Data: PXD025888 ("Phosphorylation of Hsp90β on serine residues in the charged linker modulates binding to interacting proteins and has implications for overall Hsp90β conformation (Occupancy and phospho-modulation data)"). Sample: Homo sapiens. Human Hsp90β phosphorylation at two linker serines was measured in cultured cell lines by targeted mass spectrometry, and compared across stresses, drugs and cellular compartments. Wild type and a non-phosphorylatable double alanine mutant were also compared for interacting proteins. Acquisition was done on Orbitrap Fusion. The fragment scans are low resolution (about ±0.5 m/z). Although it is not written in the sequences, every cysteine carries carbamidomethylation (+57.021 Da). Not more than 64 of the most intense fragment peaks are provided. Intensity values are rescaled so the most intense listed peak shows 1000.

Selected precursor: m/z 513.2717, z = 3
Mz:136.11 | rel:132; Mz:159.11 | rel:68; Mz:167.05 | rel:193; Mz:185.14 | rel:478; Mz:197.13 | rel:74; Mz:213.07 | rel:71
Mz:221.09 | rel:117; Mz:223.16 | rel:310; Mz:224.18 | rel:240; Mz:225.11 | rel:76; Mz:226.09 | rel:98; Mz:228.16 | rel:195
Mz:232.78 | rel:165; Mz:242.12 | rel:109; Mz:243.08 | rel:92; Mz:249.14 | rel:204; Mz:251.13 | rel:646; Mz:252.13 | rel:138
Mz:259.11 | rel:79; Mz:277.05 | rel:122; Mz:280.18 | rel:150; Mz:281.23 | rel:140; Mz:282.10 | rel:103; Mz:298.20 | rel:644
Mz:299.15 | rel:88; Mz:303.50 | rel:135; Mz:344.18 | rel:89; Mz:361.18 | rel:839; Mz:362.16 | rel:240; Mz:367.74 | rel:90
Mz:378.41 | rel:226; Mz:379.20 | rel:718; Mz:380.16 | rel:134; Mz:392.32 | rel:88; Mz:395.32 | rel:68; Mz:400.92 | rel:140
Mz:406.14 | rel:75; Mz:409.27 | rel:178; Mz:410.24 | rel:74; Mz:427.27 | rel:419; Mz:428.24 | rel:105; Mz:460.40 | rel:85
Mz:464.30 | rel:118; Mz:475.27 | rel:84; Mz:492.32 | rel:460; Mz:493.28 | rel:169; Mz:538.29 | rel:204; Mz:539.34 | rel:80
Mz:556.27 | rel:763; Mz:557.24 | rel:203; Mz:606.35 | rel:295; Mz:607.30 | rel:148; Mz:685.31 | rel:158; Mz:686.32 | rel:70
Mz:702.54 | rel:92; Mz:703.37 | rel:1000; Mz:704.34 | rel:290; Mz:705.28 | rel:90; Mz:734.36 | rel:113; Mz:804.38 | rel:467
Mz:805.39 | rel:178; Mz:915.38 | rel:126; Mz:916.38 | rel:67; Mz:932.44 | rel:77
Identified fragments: y1+ 185.14 | y2+ 298.20 | y3+ 427.27 | y4+ 556.27 | y5+ 703.37 | y6+ 804.38 | y7+ 932.44 | b2+ 251.13 | b3+ 379.20 | b4+ 492.32 | b5+ 606.35 | b6+ 734.36 | b6++ 367.74 | y2-H2O+ 280.18 | y4-H2O+ 538.29 | y5-H2O+ 685.31 | b3-H2O+ 361.18 | b4-NH3+ 475.27 | a2+ 223.16 | a4+ 464.30 | y3-H2O+ or b7-H2O++ 409.27 | b3+ isotope 380.16 | y3+ isotope 428.24 | b4+ isotope 493.28 | y4+ isotope 557.24 | b5+ isotope 607.30 | y5+ isotope 704.34 | y6+ isotope 805.39
ID: HLQINQTFEELR[Label:13C(6)15N(4)]
Match confidence: 99%
Mods: a heavy SILAC label on R12 | Monoisotopic mass: 1536.7924 Da | Error: +0.6 ppm | Bonds covered: 10 of 11 | Neutral mass: 1536.793 Da